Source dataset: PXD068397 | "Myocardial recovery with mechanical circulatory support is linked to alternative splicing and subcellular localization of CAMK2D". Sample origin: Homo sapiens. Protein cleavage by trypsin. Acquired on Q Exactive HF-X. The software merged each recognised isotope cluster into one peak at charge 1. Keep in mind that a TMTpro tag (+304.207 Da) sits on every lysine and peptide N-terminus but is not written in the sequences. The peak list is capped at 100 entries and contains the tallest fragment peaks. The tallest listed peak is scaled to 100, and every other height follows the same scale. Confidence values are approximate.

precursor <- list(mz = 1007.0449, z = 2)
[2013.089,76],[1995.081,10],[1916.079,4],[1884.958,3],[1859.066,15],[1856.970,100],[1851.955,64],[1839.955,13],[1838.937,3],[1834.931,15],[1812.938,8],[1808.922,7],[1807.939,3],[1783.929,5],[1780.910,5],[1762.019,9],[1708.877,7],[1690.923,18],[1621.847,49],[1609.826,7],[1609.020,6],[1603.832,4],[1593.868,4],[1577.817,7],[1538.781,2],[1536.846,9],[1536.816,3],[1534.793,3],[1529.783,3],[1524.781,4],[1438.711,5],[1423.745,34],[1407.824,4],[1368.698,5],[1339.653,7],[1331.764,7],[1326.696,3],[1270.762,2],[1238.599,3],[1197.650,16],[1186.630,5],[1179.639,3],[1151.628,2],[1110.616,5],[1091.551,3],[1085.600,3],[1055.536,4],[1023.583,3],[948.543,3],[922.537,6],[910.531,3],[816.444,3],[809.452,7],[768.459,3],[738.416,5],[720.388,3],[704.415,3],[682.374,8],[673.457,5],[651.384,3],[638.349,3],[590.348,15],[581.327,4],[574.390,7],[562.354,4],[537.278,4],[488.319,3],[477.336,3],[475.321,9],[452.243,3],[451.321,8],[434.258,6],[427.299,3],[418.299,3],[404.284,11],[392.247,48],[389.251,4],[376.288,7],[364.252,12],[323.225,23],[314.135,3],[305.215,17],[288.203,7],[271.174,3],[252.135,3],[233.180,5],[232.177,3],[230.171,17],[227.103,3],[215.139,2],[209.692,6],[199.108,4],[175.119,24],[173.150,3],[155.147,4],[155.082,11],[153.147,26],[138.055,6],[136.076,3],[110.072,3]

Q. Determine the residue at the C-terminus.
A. Arginine, R.

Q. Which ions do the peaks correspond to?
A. 136.076 (Imm-Y) | 175.119 (y1+) | 271.174 (y2-NH3+) | 288.203 (y2+) | 305.215 (whole tag) | 314.135 (internal PES) | 364.252 (a1+) | 389.251 (y3+) | 392.247 (b1+) | 488.319 (y4+) | 562.354 (a3+) | 590.348 (b3+) | 651.384 (y5+) | 738.416 (y6+) | 809.452 (y7+) | 816.444 (b5+) | 922.537 (y8+) | 1023.583 (y9+) | 1091.551 (b8+) | 1110.616 (y10+) | 1179.639 (y11-H2O+) | 1186.630 (b9-H2O+) | 1197.650 (y11+) | 1326.696 (y12+) | 1423.745 (y13+) | 1524.781 (y14+) | 1603.832 (y15-H2O+) | 1621.847 (y15+) | 2013.089 (prec+)

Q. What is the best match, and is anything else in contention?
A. SPTPESSTIASYVTLR 0.99

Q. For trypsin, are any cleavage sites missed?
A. None.